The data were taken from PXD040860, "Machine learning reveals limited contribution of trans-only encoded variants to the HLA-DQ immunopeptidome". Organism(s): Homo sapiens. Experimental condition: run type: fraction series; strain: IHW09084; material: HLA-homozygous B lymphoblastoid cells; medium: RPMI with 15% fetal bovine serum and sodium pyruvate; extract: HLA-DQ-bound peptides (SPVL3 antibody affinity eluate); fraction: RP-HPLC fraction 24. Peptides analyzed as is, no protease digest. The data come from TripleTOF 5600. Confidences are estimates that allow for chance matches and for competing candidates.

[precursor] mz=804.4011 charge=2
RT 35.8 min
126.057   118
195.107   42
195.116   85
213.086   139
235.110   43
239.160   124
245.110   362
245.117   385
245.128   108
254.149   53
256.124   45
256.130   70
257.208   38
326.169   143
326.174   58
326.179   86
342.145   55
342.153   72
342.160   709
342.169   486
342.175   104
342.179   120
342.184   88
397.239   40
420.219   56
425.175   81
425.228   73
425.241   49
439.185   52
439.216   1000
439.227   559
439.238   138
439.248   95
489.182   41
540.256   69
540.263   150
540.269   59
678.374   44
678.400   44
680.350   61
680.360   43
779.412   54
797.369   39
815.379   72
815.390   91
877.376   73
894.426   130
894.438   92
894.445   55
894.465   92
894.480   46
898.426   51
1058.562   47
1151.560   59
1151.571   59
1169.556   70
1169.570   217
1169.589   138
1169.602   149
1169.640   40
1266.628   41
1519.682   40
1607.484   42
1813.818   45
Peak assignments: 245.110 y2, 254.149 int PGV, 256.130 b3, 326.169 int PDL, 342.169 y3, 425.241 int VPDL, 439.216 y4, 540.269 int PDLVD, 680.360 b7, 894.465 b9, 1151.571 b11-18, 1169.589 b11, 1266.628 b12
Top candidate: TPGVPDLVDFQPPPE
Assignment confidence: 90%
Alternatives: -
Chemical formula: C74H110N16O24
Calculated mass: 1606.7879 Da
Mass error: -0.2 ppm
Cleavages seen: 6 of 14
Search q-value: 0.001
From protein: Interleukin-2 receptor subunit beta (IL2RB, P14784)
Location: 476-490
Taxon: Homo sapiens
Precursor neutral mass: 1606.788 Da